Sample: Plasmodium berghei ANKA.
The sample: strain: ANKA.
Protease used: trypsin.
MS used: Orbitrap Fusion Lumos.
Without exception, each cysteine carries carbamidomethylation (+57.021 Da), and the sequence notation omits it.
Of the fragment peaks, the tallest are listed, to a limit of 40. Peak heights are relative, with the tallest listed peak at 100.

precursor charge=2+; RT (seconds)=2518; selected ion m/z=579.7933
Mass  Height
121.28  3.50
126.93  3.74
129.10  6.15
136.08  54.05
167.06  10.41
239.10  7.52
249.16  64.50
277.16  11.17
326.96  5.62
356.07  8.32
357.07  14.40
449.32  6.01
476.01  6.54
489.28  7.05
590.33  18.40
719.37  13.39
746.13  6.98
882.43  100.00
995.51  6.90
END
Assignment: YIYETNSIR, 99%
Formula: C52H79N13O17
Calculated mass: 1157.5717 Da
Precursor error: +0.3 ppm
Cleavages seen: 5 of 8
Protein match: Kinesin, putative (PBANKA_1458800, A0A509AVN2)
Order not fixed by the main ion series: N6-R9
Fragment annotation: {"y4": 489.28, "y5": 590.33, "y6": 719.37, "y7": 882.43, "y8": 995.51, "b2": 277.16, "a2": 249.16, "imm(Y)": 136.08}